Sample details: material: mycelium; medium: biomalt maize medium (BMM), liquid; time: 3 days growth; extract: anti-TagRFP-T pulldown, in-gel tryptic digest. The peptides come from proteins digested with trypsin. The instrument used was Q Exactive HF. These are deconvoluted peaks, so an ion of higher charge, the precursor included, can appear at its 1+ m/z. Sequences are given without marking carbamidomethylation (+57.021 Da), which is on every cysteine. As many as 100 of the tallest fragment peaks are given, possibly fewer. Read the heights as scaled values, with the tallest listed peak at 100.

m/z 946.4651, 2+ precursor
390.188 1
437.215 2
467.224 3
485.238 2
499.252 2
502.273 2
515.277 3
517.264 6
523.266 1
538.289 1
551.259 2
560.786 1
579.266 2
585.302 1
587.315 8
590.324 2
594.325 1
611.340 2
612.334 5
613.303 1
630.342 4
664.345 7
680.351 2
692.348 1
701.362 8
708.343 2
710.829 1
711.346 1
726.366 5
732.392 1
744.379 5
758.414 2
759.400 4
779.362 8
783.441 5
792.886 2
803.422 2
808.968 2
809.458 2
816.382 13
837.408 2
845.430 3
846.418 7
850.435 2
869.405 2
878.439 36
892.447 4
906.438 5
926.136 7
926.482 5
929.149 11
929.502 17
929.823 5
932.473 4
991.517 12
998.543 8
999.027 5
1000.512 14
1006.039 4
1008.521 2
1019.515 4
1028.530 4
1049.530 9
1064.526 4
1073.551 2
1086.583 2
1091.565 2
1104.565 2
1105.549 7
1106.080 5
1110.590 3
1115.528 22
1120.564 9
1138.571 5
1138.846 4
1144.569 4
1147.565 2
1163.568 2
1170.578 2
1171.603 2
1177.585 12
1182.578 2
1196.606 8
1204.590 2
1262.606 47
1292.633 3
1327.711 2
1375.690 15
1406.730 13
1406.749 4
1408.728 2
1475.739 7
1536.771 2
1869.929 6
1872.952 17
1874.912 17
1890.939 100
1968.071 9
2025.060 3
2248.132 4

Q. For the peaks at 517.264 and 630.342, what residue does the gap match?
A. The residue matching the gap of 113.078 is leucine or isoleucine (L/I), residue mass 113.084.

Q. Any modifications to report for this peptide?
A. The answer is no.

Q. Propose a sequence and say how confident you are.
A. SLTNTLFDALDNPLSDR
Posterior probability: 90%

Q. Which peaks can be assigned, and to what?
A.
- y5, 587.315
- y6, 701.362
- y7, 816.382
- y9, 1000.512
- y10, 1115.528
- y11, 1262.606
- y12, 1375.690
- y15^2, 846.418
- b5, 517.264
- b6, 630.342
- b8, 892.447
- y15-H2O^2, 837.408
- b5-H2O, 499.252
- b6-H2O, 612.334
- b7-H2O, 759.400

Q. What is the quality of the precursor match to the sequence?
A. The calculated m/z is 946.4734, so the error is -8.8 ppm.